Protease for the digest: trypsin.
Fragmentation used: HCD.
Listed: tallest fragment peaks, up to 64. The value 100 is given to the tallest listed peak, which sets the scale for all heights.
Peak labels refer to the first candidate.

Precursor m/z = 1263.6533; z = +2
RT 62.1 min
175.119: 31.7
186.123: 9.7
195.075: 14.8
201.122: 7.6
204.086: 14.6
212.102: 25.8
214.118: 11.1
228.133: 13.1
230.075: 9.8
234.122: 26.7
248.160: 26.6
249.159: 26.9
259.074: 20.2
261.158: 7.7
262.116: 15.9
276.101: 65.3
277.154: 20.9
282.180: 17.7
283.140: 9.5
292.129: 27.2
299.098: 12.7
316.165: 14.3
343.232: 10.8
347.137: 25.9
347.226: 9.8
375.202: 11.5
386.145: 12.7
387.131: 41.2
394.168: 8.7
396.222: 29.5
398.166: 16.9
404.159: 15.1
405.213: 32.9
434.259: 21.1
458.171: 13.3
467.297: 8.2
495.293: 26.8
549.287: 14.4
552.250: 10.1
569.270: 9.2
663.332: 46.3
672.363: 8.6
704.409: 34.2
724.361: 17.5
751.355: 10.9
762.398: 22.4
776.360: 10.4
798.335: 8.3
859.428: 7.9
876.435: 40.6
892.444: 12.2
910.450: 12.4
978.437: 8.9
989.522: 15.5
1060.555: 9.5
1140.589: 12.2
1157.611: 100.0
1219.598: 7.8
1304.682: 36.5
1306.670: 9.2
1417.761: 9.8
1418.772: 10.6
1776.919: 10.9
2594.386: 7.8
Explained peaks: y2 = 248.160, a2 = 249.159, b2 = 277.154, int(PAI) = 282.180, int(FPA) = 316.165, int(M(+15.99)QA) = 347.137, y3 = 347.226, int(PAIN) = 396.222, int(QM(+15.99)Q) = 404.159, b3 = 405.213, y4 = 434.259, int(PAINV) = 495.293, y5 = 549.287, b4 = 552.250, y6 = 663.332, y7 = 762.398, y8 = 876.435, b9-18 = 978.437, y9 = 989.522, y10 = 1060.555, y11-17 = 1140.589, y11 = 1157.611, y12 = 1304.682, y13 = 1417.761, y13 M+1 = 1418.772
Candidates:
1. LYQM(+15.99)QASGTLLFPAINVNDSVTK | 99%
Elemental formula: C112H180N28O36S
Calculated monoisotopic mass: 2525.2836 Da
Explained intensity: 50%
Bond coverage: 15 of 22
Measured neutral mass: 2525.292 Da